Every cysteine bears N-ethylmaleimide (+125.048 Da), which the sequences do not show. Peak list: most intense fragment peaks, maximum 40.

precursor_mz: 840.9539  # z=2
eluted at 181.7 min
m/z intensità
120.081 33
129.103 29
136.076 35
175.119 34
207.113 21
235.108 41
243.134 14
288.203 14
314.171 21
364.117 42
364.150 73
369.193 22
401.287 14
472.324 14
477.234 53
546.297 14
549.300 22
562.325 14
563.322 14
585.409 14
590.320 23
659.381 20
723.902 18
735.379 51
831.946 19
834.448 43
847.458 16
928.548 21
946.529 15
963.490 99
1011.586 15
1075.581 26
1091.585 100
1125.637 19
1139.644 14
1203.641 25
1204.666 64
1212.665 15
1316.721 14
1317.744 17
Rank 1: YAELLKEVWTATTR
How sure: confident
PTMs: none
Monoisotopic mass: 1679.8883 Da
Bonds covered: 9 of 13
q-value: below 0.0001
Measured neutral mass: 1679.893 Da
Fragment assignments:
136.076 Y immonium
175.119 y1
207.113 a2
235.108 b2
243.134 int(EL)
314.171 int(AEL)
364.150 b3
477.234 b4
546.297 y9++
549.300 y5
562.325 a5
590.320 b5
659.381 y11++
723.902 y12++
735.379 y6
831.946 precursor-H2O++
834.448 y7
847.458 b7
946.529 b8
963.490 y8
1091.585 y9
1204.666 y10
1317.744 y11

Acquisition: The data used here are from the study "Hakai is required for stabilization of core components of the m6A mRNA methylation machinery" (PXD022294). Sample source (organism): Drosophila melanogaster. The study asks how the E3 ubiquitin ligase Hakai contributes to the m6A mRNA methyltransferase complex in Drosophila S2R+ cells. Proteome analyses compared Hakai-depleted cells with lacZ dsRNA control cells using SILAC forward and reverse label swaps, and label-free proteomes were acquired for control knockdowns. Recorded for this sample: strain: S2R+; material: cells; genotype: control knockdown (lacZ dsRNA). Digestion of the proteins employed trypsin. The measurements used Q Exactive Plus as the mass spectrometer and HCD for fragmentation.